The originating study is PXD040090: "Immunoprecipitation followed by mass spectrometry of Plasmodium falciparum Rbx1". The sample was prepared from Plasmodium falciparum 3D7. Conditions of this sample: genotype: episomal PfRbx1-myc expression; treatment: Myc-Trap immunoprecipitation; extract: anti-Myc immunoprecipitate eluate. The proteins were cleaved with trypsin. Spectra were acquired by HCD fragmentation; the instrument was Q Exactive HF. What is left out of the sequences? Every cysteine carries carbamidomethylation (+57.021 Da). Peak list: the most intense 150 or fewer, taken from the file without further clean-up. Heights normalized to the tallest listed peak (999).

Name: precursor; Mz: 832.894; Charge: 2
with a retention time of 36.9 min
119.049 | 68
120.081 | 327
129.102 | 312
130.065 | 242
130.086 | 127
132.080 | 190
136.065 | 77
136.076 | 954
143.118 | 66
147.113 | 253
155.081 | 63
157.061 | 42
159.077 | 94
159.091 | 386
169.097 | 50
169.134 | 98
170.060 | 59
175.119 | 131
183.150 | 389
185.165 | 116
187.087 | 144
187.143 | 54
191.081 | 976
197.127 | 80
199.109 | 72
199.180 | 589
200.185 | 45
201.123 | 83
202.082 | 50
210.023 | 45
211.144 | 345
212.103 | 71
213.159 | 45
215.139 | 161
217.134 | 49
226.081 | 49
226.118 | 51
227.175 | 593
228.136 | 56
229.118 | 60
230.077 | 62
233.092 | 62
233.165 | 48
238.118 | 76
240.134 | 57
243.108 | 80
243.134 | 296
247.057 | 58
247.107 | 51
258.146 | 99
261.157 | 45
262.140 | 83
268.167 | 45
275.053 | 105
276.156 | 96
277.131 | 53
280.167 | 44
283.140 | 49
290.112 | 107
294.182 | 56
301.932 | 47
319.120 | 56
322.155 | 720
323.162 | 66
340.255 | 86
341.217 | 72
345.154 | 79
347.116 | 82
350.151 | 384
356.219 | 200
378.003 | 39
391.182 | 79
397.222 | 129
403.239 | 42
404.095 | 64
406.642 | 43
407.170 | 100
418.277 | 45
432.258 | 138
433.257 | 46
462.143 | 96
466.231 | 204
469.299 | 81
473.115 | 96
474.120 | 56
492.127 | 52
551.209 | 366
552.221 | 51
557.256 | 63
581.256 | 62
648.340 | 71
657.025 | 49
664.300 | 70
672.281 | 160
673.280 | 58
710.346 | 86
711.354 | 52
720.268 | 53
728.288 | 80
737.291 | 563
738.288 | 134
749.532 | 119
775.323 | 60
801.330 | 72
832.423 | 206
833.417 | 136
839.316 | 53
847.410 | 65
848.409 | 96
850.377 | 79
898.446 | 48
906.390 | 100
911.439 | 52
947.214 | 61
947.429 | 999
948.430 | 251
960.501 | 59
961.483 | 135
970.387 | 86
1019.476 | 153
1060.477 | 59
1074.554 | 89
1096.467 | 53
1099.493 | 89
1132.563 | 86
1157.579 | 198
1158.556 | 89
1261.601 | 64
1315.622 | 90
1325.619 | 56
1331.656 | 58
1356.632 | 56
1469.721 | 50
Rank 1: YWGTPIPIWCDEK, 0.99
Calculated mass: 1663.7705 Da; Matched intensity: 38%; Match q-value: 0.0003
What each peak is: 147.113 y1+, 276.156 y2+, 391.182 y3+, 551.209 y4+, 737.291 y5+, 850.377 y6+, 947.429 y7+, 1157.579 y9+, 1315.622 y11+, 350.151 b2+, 407.170 b3+, 129.102 y1-H2O+, 130.086 y1-NH3+, 258.146 y2-H2O+, 720.268 y5-NH3+, 322.155 a2+, 345.154 int WGT, 397.222 int PIW, 462.143 int WCD, 557.256 int PIWC, 672.281 int PIWCD, 136.076 immonium Y, 159.091 immonium W, 323.162 a2+ isotope, 673.280 int PIWCD isotope, 738.288 y5+ isotope, 948.430 y7+ isotope